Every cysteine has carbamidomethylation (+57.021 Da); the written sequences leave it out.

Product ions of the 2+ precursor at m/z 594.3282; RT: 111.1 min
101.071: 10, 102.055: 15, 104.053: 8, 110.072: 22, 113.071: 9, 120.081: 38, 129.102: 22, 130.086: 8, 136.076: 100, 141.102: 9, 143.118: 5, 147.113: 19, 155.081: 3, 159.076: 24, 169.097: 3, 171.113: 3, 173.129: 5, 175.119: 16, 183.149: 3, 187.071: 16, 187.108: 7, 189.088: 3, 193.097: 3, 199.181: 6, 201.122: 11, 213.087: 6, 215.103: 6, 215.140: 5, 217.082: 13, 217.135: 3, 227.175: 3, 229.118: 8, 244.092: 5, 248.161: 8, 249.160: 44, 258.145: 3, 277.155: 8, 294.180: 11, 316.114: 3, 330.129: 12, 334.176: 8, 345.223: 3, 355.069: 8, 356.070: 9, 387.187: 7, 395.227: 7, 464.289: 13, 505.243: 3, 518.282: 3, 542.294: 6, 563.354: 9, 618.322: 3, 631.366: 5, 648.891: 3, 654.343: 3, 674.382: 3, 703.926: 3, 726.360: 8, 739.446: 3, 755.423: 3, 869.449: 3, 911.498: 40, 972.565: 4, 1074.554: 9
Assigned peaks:
101.071 → Imm-Q
120.081 → Imm-F
129.102 → y1-18
130.086 → y1-17
136.076 → Imm-Y
143.118 → int(GL-28)
147.113 → y1
171.113 → int(GL)
249.160 → a2
277.155 → b2
294.180 → y2
334.176 → b3
464.289 → y4
563.354 → y5
674.382 → y6-17
911.498 → y8
1074.554 → y9
Top candidate: LYGYQVGLFK (confidence 99%)
Mods: none
Elemental formula: C59H86N12O14
Error: +2.7 ppm
Backbone bonds with an ion: 7 of 9
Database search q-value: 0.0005
Protein match: Serine beta-lactamase-like protein LACTB, mitochondrial (LACTB, P83111)
Position in protein: 415-424
Protein's organism: Homo sapiens
Measured neutral mass: 1186.642 Da
Termini: one end was not made by the enzyme
Order not shown by the fragments: Y4-Q5, G7-L8

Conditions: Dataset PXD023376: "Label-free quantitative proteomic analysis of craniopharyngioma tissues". Organism: Homo sapiens. Label-free proteomic comparison of the two craniopharyngioma subtypes, adamantinomatous (ACP) and papillary (PCP), using frozen tumor tissue. Six ACP and six PCP tumors were each analysed by single-run LC-MS/MS to find subtype-associated protein changes. Experimental condition: material: tumor tissue; clinical group: papillary craniopharyngioma. Protease for the digest: trypsin. Spectra were acquired by HCD fragmentation; the instrument was Q Exactive Plus.